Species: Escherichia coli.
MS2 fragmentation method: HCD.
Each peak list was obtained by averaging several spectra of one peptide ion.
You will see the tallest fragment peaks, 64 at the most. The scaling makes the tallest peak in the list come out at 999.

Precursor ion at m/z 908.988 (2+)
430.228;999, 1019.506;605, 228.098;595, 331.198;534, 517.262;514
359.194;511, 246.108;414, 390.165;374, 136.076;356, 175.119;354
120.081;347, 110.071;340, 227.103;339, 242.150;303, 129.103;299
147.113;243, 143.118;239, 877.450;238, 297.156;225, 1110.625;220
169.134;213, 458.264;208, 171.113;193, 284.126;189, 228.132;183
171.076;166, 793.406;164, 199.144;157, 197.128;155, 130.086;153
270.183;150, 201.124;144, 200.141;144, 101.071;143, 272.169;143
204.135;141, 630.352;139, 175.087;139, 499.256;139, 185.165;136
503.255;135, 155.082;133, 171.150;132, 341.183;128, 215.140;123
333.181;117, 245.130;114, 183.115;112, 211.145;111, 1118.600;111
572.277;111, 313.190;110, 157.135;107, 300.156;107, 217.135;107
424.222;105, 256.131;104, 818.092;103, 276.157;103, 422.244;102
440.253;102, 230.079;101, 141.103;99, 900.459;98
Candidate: STGLVIQVPEYLSPGEK (prob. 0.99)
Modified residues: none; Chemical formula: C82H133N19O27; Explained intensity: 71%; Bond coverage: 12 of 16; Protein match: Elongation factor P-like protein (yeiP, P0A6N8); Species: Escherichia coli; Residues whose order the peaks leave open: S1-G3, I6-Q7, P9-E10
Peak identities: [(430.228, "y4"), (1019.506, "y9"), (228.098, "b3-H2O"), (331.198, "a4"), (517.262, "y5"), (359.194, "b4"), (246.108, "b3"), (390.165, "internal-PEY"), (136.076, "Imm-Y"), (227.103, "internal-PE"), (242.150, "internal-IQ"), (129.103, "y1-H2O"), (147.113, "y1"), (143.118, "internal-GL-CO"), (169.134, "internal-VP-CO"), (458.264, "b5"), (171.113, "internal-GL"), (284.126, "internal-PGE"), (228.132, "internal-QV"), (171.076, "b2-H2O"), (793.406, "y7"), (197.128, "internal-VP"), (130.086, "y1-NH3"), (270.183, "internal-GLV"), (201.124, "internal-LS"), (200.141, "internal-QV-CO"), (101.071, "Imm-Q"), (630.352, "y6"), (499.256, "y5-H2O"), (503.255, "internal-PEYL"), (155.082, "internal-PG"), (341.183, "b4-H2O"), (333.181, "y3"), (183.115, "internal-LS-H2O"), (1118.600, "y10"), (276.157, "y2"), (440.253, "b5-H2O"), (900.459, "p-NH3^2")]